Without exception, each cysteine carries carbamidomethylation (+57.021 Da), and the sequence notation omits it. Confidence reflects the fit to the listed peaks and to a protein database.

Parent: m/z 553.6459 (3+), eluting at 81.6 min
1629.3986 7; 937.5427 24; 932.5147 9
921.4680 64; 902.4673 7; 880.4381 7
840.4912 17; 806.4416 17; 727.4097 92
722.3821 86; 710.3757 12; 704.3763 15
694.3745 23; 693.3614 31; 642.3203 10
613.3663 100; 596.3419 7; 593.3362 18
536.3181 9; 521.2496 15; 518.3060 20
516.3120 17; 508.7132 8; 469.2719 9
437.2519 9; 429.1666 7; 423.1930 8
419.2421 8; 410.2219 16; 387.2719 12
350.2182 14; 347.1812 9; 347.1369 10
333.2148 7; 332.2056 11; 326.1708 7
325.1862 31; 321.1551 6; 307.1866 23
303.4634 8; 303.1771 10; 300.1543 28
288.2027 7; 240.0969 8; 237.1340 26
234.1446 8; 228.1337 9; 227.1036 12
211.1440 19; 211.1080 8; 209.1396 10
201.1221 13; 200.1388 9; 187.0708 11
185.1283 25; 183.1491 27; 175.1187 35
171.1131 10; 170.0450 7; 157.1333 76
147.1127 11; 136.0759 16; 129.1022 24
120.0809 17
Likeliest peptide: HVLSVGEPLNPEVIR (0.99)
Modifications: none; Molecular formula: C74H123N21O22; Error: +0.4 ppm; Share of listed intensity explained: 60%; Cleavages seen: 13 of 14; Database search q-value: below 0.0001; Source protein: acetate--CoA ligase (BATR1942_12650, A0ABM5M020); Measured neutral mass: 1657.916 Da
Assignments:
175.1187: y1
183.1491: int. PL-CO
187.0708: int. GE
200.1388: int. LN-CO
201.1221: int. LS
209.1396: a2
211.1440: int. PL
227.1036: int. EP
228.1337: int. LN
237.1340: b2
288.2027: y2
307.1866: y5²⁺
325.1862: int. PLN
326.1708: int. PEV
332.2056: b3-H2O
350.2182: b3
387.2719: y3
410.2219: b8²⁺
419.2421: b4-H2O
437.2519: b4
469.2719: y8²⁺
516.3120: y4
518.3060: b5-H2O
536.3181: b5
593.3362: b6
596.3419: y5-NH3
613.3663: y5
704.3763: b7-H2O
710.3757: y6-NH3
722.3821: b7
727.4097: y6
840.4912: y7
932.5147: b9
937.5427: y8

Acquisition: The sample material stems from Bacillus atrophaeus ATCC 9372. The sample: strain: ATCC 9372; material: spores; extract: SDS-PAGE single band, trypsin digest. Enzymatic digestion was performed using trypsin. Measurements were performed with Q Exactive HF as the instrument.